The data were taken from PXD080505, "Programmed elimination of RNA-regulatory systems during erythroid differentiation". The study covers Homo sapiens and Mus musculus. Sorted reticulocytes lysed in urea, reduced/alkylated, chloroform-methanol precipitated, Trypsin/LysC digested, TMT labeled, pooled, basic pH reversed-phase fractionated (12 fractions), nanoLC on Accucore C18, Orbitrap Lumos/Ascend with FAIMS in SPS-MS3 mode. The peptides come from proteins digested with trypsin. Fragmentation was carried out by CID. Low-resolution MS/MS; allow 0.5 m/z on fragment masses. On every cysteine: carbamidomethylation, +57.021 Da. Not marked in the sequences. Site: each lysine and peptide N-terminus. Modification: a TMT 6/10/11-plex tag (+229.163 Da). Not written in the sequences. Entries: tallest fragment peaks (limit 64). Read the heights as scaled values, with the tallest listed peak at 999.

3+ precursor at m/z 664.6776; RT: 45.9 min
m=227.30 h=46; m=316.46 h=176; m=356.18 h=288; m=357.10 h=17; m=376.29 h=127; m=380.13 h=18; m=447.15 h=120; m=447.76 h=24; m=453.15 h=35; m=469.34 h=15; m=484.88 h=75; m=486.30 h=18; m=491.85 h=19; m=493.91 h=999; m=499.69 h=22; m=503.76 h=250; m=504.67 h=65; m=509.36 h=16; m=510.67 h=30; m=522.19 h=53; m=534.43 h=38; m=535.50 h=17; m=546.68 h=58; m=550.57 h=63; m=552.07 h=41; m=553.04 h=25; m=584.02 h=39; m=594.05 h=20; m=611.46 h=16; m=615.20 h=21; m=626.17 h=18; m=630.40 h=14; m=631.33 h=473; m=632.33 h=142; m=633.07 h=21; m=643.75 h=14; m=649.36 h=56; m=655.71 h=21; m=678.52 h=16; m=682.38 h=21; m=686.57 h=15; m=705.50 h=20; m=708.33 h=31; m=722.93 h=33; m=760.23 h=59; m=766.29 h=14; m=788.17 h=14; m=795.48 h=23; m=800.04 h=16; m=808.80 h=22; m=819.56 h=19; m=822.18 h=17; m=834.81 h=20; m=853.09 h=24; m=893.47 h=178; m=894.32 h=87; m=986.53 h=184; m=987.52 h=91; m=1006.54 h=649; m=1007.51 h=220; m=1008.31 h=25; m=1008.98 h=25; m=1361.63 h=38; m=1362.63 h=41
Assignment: MMGSADALPEEPSAK
Probability correct: 0.99
Mods: only the fixed ones; Precursor mass error: +0.0 ppm; Explained intensity: 75%; Bond coverage: 6 of 14; Neutral mass: 1991.011 Da; Peptide ends: one end was not made by the enzyme; Order taken from the database: M1-A7, P9-E10, S13-A14
Fragment ions: 493.91 -> y7++, 1006.54 -> b8, 631.33 -> y4, 503.76 -> b8++, 1007.51 -> b8 M+1, 986.53 -> y7, 893.47 -> b7, 316.46 -> y4++, 632.33 -> y4 M+1, 376.29 -> y1, 447.15 -> b7++ or y2, 987.52 -> y7 M+1, 894.32 -> b7 M+1, 484.88 -> y7-H2O++, 550.57 -> y8++, 760.23 -> y5, 1362.63 -> b11 M+1, 1361.63 -> b11, 534.43 -> y3, 808.80 -> b14++, 535.50 -> y3 M+1